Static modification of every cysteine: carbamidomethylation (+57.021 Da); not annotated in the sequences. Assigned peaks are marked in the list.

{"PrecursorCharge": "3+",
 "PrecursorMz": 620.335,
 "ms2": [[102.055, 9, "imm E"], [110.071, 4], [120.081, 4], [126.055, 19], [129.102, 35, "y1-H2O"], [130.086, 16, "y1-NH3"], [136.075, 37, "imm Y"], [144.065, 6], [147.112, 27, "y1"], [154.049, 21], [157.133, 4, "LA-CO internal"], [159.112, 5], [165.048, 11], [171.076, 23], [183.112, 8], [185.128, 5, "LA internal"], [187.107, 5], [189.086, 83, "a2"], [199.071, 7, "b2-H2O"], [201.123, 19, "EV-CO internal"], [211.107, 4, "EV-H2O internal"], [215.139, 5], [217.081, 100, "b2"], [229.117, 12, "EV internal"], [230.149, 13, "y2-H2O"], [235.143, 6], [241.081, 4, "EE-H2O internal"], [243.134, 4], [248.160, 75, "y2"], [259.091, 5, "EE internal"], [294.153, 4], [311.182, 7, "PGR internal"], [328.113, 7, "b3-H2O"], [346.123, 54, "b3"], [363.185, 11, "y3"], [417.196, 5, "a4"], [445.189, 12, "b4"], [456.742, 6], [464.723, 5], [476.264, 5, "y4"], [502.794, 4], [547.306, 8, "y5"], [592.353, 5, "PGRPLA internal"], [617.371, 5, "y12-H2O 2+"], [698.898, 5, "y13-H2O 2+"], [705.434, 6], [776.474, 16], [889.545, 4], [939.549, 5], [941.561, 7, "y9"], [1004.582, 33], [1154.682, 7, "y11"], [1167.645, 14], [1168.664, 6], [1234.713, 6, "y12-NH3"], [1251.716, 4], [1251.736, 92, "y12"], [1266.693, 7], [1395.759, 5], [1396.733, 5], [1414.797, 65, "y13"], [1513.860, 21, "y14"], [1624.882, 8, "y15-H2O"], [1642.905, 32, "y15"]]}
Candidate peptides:
- SEEVYPGRPLAIALDTK 0.99
Molecular formula: C83H135N21O27 | Calculated monoisotopic mass: 1857.9836 Da | Explained intensity: 77% | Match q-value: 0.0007 | Source protein: Pyruvate kinase (DASC09_000290, A0AAV5QDD5) | Observed mass: 1857.983 Da

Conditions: The sample was sourced from Saccharomycopsis capsularis. Cells scraped from plates, lysed and digested with LysC/trypsin using Preomics iST kit, with or without iST column fractionation; C18 nanoLC (60 or 180 min gradient) on Q Exactive, data-dependent top-12 HCD. The sample: strain: NRRL Y-17639; genotype: wild type; material: cells; medium: YPD agar; time: vegetative growth, 3 days. Digestion of the proteins employed trypsin. Data acquired on Q Exactive. These are deconvoluted peaks, so an ion of higher charge, the precursor included, can appear at its 1+ m/z.